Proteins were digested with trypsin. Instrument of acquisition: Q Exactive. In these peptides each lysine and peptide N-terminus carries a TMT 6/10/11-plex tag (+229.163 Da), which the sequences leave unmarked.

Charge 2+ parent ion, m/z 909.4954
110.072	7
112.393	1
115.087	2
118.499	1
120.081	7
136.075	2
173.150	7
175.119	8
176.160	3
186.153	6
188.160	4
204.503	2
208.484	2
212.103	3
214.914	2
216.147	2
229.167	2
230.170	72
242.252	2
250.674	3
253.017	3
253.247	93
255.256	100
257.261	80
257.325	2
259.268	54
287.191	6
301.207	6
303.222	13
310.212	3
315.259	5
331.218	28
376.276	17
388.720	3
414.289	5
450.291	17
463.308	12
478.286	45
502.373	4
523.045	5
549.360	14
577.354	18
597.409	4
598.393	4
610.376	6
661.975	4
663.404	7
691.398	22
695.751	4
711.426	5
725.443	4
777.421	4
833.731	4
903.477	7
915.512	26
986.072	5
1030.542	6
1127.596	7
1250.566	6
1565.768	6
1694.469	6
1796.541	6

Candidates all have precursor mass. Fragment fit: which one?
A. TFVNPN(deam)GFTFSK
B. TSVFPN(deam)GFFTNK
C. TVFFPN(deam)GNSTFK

Which one? A, TFVNPN(deam)GFTFSK. b and y ions with a match: 12 for A, 2 for B and 4 for C.

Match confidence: 99%
Peak labels: 120.081 Imm-F | 230.170 cleaved tag | 303.222 a1 | 331.218 b1 | 376.276 y1 | 450.291 a2 | 463.308 y2 | 478.286 b2 | 549.360 a3 | 577.354 b3 | 610.376 y3 | 663.404 a4 | 691.398 b4 | 711.426 y4 | 903.477 b6 | 915.512 y6 | 1030.542 y7 | 1127.596 y8